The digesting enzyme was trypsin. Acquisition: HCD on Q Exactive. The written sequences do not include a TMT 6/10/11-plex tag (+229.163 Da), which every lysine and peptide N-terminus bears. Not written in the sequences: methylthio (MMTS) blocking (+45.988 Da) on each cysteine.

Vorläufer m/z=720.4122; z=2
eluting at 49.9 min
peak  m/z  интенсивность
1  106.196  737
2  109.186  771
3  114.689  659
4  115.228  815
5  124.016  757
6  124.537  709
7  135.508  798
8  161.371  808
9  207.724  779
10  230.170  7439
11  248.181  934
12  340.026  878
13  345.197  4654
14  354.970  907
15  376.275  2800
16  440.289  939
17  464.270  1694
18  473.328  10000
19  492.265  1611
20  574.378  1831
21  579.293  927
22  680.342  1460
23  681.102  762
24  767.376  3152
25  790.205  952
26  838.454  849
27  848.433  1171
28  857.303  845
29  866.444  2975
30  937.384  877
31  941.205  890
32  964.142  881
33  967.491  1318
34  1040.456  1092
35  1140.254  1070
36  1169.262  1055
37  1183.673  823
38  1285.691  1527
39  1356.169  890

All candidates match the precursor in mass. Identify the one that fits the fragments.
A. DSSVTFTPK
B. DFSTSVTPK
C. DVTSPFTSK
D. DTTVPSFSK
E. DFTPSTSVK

Option B: DFSTSVTPK.

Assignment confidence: high
Peak labels: y1 376.275, y2 473.328, y3 574.378, b1 345.197, b2 492.265, b3 579.293, b4 680.342, b5 767.376, b6 866.444, b7 967.491, b6-H2O 848.433, a2 464.270, a6 838.454, tag ion 230.170